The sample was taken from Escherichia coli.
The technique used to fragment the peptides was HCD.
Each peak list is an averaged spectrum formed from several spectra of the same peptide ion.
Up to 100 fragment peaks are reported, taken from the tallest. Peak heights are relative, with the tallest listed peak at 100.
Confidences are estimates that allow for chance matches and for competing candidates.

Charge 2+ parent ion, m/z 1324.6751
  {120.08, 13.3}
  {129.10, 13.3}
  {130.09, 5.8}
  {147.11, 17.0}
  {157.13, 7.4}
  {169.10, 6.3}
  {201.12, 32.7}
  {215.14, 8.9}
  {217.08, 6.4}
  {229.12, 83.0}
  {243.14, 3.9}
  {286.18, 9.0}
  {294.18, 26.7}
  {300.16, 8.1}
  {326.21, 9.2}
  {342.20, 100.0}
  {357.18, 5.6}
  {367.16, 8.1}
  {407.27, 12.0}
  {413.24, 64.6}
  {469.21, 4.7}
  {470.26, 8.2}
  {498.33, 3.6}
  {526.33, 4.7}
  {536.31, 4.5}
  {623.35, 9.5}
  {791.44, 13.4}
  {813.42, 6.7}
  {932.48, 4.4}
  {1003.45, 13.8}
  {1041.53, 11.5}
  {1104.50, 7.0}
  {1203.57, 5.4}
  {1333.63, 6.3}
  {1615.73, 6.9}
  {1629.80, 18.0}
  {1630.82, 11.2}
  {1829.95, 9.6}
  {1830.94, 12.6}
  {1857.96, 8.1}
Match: DLLAITPGENAVNIADVEPASELFK with a sodium ion in place of a proton (+21.982 Da) (unlocalised), probability 0.99
Protein: Glutamate synthase [NADPH] large chain (gltB, P09831)
Protein's organism: Escherichia coli
Labelled peaks: {"342.20": "b3", "229.12": "b2", "413.24": "b4", "201.12": "a2", "294.18": "y2", "1629.80": "b16", "147.11": "y1", "791.44": "y7", "129.10": "y1-H2O", "120.08": "imm F", "1830.94": "a18 iso1", "407.27": "y3", "1630.82": "b16 iso1", "1829.95": "a18", "623.35": "y5", "286.18": "int AIT", "215.14": "int IT", "300.16": "int IAD", "1857.96": "b18", "217.08": "int SE", "169.10": "int PA", "130.09": "y1-NH3", "526.33": "b5", "536.31": "y4", "932.48": "b9", "243.14": "int EL", "498.33": "a5"}